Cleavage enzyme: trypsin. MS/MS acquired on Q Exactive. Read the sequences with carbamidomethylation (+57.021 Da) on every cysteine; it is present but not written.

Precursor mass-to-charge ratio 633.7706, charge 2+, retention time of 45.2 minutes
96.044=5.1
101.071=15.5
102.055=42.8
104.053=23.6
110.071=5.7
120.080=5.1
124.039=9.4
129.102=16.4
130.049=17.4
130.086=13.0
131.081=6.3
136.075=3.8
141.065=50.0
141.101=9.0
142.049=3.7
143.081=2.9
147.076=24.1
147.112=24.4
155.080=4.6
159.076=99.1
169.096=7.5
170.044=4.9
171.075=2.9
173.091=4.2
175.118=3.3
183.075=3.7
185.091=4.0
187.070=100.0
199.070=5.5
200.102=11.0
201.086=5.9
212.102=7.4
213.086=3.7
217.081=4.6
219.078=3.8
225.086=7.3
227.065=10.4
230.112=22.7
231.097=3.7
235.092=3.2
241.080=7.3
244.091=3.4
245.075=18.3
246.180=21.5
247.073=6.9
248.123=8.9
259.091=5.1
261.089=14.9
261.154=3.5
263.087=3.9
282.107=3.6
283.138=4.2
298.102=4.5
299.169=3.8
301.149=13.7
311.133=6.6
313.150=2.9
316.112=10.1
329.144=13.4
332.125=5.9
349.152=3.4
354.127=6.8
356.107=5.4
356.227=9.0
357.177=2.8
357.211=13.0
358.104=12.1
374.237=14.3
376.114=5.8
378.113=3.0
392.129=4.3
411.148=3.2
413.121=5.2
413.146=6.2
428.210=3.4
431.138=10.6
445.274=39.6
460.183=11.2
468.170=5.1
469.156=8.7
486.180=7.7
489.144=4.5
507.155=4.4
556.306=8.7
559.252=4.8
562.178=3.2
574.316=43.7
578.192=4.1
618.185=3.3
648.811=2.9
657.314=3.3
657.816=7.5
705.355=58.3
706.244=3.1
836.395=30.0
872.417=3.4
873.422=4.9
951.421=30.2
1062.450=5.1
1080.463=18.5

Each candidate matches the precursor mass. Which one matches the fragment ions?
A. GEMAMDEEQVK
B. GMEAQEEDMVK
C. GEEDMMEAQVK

Candidate C. Matched b and y fragment ions: 5 for A, 2 for B and 13 for C.

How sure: very strong
Labelled peaks:
- 147.112: y1
- 246.180: y2
- 374.237: y3
- 445.274: y4
- 574.316: y5
- 705.355: y6
- 836.395: y7
- 951.421: y8
- 1080.463: y9
- 187.070: b2
- 316.112: b3
- 431.138: b4
- 562.178: b5
- 129.102: y1-H2O
- 130.086: y1-NH3
- 356.227: y3-H2O
- 357.211: y3-NH3
- 556.306: y5-H2O
- 1062.450: y9-H2O
- 298.102: b3-H2O
- 159.076: a2
- 173.091: int(EA-CO)
- 183.075: int(EA-H2O)
- 200.102: int(AQ)
- 201.086: int(EA)
- 217.081: int(ED-CO)
- 219.078: int(DM-CO)
- 227.065: int(ED-H2O)
- 231.097: int(EE-CO)
- 235.092: int(MM-CO)
- 241.080: int(EE-H2O)
- 245.075: int(ED)
- 247.073: int(DM)
- 259.091: int(EE)
- 261.089: int(ME)
- 263.087: int(MM)
- 299.169: int(AQV)
- 311.133: int(EAQ-H2O)
- 329.144: int(EAQ)
- 332.125: int(MEA)
- 358.104: int(EDM-H2O)
- 376.114: int(EDM)
- 378.113: int(DMM)
- 392.129: int(MME)
- 428.210: int(EAQV)
- 460.183: int(MEAQ)
- 507.155: int(EDMM)
- 101.071: imm(Q)
- 102.055: imm(E)
- 104.053: imm(M)